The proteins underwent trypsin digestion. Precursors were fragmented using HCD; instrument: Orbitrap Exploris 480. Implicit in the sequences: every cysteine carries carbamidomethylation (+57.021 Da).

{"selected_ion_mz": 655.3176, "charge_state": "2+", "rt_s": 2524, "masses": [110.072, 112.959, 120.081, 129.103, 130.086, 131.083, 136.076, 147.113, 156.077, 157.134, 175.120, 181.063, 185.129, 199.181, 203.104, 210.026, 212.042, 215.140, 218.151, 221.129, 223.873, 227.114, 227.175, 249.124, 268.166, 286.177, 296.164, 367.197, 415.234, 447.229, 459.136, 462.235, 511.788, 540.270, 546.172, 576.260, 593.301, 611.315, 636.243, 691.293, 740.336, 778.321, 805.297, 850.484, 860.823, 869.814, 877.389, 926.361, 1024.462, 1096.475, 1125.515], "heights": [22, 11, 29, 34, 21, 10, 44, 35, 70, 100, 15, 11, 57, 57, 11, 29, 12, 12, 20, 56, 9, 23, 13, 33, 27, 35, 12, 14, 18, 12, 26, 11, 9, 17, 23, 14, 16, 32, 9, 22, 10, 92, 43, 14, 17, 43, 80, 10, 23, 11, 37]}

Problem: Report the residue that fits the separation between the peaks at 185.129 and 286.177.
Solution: Here the gap is 101.048, a match for threonine (T) with its residue mass of 101.048.

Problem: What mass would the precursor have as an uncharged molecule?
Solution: Evaluating 2 × (m/z − 1.00728) gives 1308.621 Da.

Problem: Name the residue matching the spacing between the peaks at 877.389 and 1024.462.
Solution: The gap equals 147.073 and corresponds to phenylalanine (F), which has a residue mass of 147.068.

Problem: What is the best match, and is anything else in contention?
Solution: AITFVSDENDAK - confident, 99%

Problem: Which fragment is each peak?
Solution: 120.081 -> imm. F, 129.103 -> y1-H2O, 130.086 -> y1-NH3, 147.113 -> y1, 157.134 -> a2, 185.129 -> b2, 215.140 -> internal-IT, 218.151 -> y2, 221.129 -> internal-TF-CO, 249.124 -> internal-TF, 268.166 -> b3-H2O, 286.177 -> b3, 415.234 -> b4-H2O, 576.260 -> y5, 691.293 -> y6, 778.321 -> y7, 877.389 -> y8, 1024.462 -> y9, 1125.515 -> y10